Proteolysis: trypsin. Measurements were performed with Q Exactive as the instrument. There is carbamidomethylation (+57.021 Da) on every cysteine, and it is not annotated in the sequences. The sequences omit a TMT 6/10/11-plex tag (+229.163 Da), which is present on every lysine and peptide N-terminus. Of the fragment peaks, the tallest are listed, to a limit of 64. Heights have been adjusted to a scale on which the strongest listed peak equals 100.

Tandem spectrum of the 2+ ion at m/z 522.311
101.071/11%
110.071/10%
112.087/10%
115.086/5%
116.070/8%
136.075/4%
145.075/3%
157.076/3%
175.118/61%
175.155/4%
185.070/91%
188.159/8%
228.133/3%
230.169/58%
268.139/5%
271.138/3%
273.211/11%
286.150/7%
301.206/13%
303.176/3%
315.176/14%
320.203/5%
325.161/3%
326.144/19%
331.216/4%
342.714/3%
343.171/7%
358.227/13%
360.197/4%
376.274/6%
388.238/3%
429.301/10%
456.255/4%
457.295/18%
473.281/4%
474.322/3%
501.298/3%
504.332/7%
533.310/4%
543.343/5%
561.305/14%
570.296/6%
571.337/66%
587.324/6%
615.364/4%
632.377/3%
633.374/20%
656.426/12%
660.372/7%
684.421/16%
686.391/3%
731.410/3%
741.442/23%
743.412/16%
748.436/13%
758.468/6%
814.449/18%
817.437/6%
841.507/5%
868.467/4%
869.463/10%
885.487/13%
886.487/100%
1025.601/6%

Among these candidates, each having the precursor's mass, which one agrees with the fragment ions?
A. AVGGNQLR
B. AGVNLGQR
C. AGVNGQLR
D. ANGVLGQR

Best fit: B

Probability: 99%
Ion assignments:
101.071	Q immonium
112.087	R-17 immonium
175.118	y1
230.169	cleaved tag
271.138	int. GVN
273.211	a1
286.150	y2-17
301.206	b1
303.176	y2
343.171	y3-17
358.227	b2
360.197	y3
429.301	a3
456.255	y4-17
457.295	b3
473.281	y4
543.343	a4
570.296	y5-17
571.337	b4
587.324	y5
656.426	a5
684.421	b5
686.391	y6
741.442	b6
743.412	y7